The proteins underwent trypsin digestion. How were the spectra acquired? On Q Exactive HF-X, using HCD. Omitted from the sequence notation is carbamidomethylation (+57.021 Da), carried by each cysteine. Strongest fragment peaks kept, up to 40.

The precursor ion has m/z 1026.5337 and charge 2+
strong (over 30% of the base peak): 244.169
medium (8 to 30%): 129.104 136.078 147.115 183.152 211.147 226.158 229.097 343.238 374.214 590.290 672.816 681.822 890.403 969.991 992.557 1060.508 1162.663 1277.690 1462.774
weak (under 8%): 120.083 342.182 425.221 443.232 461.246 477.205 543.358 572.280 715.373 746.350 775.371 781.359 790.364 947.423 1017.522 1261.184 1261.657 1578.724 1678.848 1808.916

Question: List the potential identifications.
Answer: LPYSEGQDGISNTFSIVPK
Estimated confidence: firm

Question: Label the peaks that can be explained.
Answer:
mz,ion
147.115,y1
244.169,y2
343.238,y3
543.358,y5
992.557,y9
1162.663,y11
1277.690,y12
1462.774,y14
1678.848,y16
969.991,y18(2+)
211.147,b2
374.214,b3
461.246,b4
590.290,b5
775.371,b7
890.403,b8
947.423,b9
1060.508,b10
129.104,y1-H2O
226.158,y2-H2O
443.232,b4-H2O
572.280,b5-H2O
1578.724,b15-H2O
183.152,a2
1017.522,prec-H2O(2+)
477.205,internal PYSE
120.083,F immonium
136.078,Y immonium

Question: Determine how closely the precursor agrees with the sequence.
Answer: The calculated m/z comes out at 1026.5178, for an error of +15.4 ppm.